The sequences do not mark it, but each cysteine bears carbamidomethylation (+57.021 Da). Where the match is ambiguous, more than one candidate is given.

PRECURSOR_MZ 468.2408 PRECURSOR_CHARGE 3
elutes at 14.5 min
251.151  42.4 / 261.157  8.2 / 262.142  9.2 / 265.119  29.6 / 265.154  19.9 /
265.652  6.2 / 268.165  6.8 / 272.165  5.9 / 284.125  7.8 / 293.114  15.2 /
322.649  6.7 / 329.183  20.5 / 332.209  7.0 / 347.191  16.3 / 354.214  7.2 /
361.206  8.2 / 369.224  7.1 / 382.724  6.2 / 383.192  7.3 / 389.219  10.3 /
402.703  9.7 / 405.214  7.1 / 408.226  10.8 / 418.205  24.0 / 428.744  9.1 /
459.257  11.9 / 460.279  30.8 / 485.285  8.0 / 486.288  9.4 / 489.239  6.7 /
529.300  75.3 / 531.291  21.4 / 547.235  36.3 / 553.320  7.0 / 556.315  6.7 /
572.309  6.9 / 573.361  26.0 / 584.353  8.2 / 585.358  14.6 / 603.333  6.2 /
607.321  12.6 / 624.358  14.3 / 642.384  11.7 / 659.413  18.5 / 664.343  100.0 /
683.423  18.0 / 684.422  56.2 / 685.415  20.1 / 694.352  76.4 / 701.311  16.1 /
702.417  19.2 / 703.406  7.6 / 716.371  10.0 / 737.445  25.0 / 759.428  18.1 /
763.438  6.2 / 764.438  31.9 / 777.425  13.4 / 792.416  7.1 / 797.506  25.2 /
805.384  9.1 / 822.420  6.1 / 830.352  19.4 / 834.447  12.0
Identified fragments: 347.191: y3 +EAK, 460.279: y4 +I, 573.361: y5 +L, 759.428: y7 +GE, 428.744: y8²⁺ +P, 547.235: b5, 322.649: b6²⁺ +P, 701.311: b7 +G, 830.352: b8 +E, 329.183: y3-H2O, 265.119: b5-H2O²⁺, 284.125: PGE internal
Leading candidate: TKSDDPGELIEAK 99%
Modifications: none
Theoretical neutral mass: 1401.6987 Da
Share of listed intensity explained: 21%
Backbone bonds with an ion: 6 of 12
Organism: Myxococcus xanthus
Measured neutral mass: 1401.701 Da
Order taken from the database: T1-D5, E11-K13
Likely interfering peptide: TGIGAQFGGK (2+), giving 261.157: y3, 408.226: y4, 607.321: y6, 664.343: y7, 777.425: y8, 834.447: y9

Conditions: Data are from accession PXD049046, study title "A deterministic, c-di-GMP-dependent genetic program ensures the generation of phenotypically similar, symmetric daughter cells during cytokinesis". Sample origin: Myxococcus xanthus. Conditions of this sample: material: cells; treatment: biotin 100 µM and cephalexin 35 µg/ml; time: 4 h; medium: 1% CTT liquid medium; extract: streptavidin enrichment of biotinylated proteins, on-bead tryptic digest. The protease used was trypsin. Peptides were fragmented with HCD and the spectra were recorded on Orbitrap Exploris 480.